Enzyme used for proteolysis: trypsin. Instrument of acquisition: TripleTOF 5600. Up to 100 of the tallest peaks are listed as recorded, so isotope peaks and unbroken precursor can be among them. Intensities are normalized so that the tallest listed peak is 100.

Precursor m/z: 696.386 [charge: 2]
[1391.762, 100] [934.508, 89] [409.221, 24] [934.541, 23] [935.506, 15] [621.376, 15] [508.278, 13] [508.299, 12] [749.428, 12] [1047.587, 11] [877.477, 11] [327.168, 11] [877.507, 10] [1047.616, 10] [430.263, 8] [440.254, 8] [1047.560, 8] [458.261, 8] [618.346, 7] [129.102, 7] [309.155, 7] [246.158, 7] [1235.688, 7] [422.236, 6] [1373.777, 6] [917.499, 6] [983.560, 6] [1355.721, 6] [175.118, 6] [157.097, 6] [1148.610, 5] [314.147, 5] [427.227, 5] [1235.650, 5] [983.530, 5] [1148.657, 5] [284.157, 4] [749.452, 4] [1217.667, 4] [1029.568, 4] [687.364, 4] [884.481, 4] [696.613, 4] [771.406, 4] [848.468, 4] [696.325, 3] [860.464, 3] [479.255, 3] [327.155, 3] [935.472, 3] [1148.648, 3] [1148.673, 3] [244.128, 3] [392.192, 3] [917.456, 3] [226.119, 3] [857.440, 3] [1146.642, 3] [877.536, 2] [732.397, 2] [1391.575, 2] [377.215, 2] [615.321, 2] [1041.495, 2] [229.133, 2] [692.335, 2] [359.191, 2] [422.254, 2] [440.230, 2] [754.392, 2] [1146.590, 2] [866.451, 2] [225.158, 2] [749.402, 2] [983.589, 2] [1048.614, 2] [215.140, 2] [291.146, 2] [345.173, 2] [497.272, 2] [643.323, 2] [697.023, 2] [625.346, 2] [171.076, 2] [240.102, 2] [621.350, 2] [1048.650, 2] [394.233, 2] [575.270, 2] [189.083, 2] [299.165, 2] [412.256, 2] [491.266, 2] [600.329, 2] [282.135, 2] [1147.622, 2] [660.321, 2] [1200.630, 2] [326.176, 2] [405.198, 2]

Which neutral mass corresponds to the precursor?
1390.757 Da. Working: subtract the proton mass 1.00728 from the m/z, then multiply by 2.

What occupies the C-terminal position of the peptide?
R, that is, arginine.

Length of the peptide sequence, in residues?
Length: 13 residues.

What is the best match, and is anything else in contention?
1. GVSTLGQQIVYAR (confidence 99%)

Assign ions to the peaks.
175.12: y1 | 246.16: y2 | 409.22: y3 | 508.28: y4 | 621.38: y5 | 749.43: y6 | 877.48: y7 | 934.51: y8 | 1047.59: y9 | 1148.65: y10 | 1235.69: y11 | 618.35: y11++ | 157.10: b2 | 244.13: b3 | 345.17: b4 | 458.26: b5 | 771.41: b8 | 884.48: b9 | 983.56: b10 | 1217.67: b12 | 229.13: y2-NH3 | 392.19: y3-NH3 | 491.27: y4-NH3 | 732.40: y6-NH3 | 860.46: y7-NH3 | 917.50: y8-NH3 | 226.12: b3-H2O | 327.17: b4-H2O | 440.25: b5-H2O | 497.27: b6-H2O | 1200.63: b12-NH3 | 129.10: a2 | 430.26: a5 | 1391.76: p | 215.14: internal TL | 314.15: internal GQQ | 359.19: internal STLG | 427.23: internal LGQQ | 935.51: y8 13C

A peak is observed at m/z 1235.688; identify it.
Peak at m/z 1235.688, assigned y11: the last 11 residues (STLGQQIVYAR), charge 1+.

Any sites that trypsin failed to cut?
No, none.

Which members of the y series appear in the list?
y1, y2, y3, y4, y5, y6, y7, y8, y9, y10 and y11.